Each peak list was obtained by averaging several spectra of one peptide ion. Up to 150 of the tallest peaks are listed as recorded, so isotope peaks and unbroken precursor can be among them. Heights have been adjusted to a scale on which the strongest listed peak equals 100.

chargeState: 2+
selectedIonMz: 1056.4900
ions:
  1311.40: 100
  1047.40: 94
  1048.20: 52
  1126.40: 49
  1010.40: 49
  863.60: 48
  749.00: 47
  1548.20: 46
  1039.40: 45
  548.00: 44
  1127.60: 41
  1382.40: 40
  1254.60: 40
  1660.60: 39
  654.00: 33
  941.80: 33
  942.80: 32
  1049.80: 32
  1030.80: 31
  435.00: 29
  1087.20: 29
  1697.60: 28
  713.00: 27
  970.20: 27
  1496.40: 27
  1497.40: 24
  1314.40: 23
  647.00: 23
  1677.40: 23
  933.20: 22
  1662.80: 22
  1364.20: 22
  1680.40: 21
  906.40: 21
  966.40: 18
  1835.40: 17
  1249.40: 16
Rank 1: TEALSNNAGEDFDTVLSSNK (99%)
Mods: none; Molecular formula: C87H138N24O37; Calculated mass: 2110.9655 Da; Share of listed intensity explained: 56%; Backbone bonds with an ion: 13 of 19; Order taken from the database: T1-E2, S5-N6, E10-D11, S17-K20
Peaks accounted for:
m/z 1311.40: y12
m/z 1047.40: parent-H2O²⁺
m/z 1010.40: y9
m/z 749.00: y14²⁺
m/z 548.00: y5
m/z 1382.40: y13
m/z 1254.60: y11
m/z 941.80: y18²⁺
m/z 435.00: y4
m/z 1697.60: y16
m/z 713.00: b7-NH3
m/z 970.20: b10-NH3
m/z 1496.40: y14
m/z 1497.40: y14 13C
m/z 647.00: y6
m/z 1677.40: b16
m/z 1364.20: b13
m/z 1680.40: y16-NH3
m/z 906.40: y17²⁺
m/z 1249.40: b12

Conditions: In terms of species, the sample is from Danio rerio. The method of fragmentation was CID. Fragment masses are of low resolution, good to about 0.5 m/z.